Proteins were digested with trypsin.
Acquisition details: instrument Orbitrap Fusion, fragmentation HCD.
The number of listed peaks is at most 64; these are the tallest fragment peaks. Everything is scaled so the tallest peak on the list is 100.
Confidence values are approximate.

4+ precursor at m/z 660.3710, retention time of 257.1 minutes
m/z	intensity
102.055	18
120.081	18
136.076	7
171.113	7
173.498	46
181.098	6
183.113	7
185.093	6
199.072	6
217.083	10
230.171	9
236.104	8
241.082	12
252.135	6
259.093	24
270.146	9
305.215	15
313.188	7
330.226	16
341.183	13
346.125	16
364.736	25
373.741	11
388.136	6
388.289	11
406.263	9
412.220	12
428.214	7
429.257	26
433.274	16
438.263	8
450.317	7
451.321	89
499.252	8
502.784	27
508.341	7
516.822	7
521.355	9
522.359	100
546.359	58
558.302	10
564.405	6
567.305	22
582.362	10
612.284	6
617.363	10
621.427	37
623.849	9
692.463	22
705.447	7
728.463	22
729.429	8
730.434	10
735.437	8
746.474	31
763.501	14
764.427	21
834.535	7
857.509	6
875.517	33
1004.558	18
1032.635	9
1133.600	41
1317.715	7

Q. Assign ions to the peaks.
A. 102.06 = immonium E | 171.11 = int(AV) | 185.09 = int(SP) | 199.07 = int(SE-H2O) | 217.08 = int(SE) | 241.08 = int(EE-H2O) | 252.14 = int(PTA-H2O) | 259.09 = int(EE) | 270.15 = int(PTA) | 305.22 = tag ion | 313.19 = int(AAAV) | 341.18 = int(PTAA) | 346.13 = int(SEE) | 373.74 = y5-NH3++ | 388.14 = int(EEE) | 412.22 = int(PTAAA) | 433.27 = b2 | 451.32 = y1 | 516.82 = y8++ | 522.36 = y2 | 546.36 = b3 | 621.43 = y3 | 692.46 = y4 | 728.46 = b5-H2O | 746.47 = b5 | 763.50 = y5 | 834.54 = y6 | 857.51 = b6-H2O | 875.52 = b6 | 1004.56 = b7 | 1032.64 = y8 | 1133.60 = b8 | 1317.72 = b10

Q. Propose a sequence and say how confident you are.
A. (tmtpro)-GAILSEEELAAMSPTAAAVAK(tmtpro) (99%)

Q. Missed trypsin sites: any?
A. None present.

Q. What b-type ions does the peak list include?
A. b2, b3, b5, b6, b7, b8 and b10.

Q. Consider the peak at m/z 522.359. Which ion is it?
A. mz=522.359; ion=y2; description=the last 2 residues (AK), charge 1+

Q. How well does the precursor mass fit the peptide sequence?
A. Expected m/z 660.3709; deviation +0.2 ppm.